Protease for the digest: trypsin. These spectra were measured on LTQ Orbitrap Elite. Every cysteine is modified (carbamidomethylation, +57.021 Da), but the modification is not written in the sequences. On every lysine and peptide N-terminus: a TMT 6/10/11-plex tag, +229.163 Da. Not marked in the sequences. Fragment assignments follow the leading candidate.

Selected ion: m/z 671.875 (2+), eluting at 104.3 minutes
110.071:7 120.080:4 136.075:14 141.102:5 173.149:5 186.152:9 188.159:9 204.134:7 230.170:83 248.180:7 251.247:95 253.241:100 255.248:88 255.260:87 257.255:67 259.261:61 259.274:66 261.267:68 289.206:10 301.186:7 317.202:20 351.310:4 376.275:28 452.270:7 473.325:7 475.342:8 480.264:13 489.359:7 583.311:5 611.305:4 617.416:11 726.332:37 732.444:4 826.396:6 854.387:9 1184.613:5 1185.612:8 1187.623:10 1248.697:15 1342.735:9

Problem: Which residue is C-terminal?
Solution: Residue: lysine (K).

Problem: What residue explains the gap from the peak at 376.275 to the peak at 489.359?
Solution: The gap comes to 113.084. The residue that fits is leucine or isoleucine (L/I), residue mass 113.084.

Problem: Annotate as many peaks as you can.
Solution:
136.08  Imm-Y
230.17  tag ion
289.21  a1
317.20  b1
376.28  y1
452.27  a2
480.26  b2
489.36  y2
583.31  a3
611.31  b3
617.42  y3
726.33  b4
732.44  y4
826.40  a5
854.39  b5
1342.74  p

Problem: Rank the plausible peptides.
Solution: SYMDQLK
Confidence: 0.99

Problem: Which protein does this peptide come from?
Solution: VWFD domain-containing protein (MGAL_10B092382A, A0A8B6HNF8), residues 2439 to 2445; the same sequence is also encoded elsewhere (other genes: 2).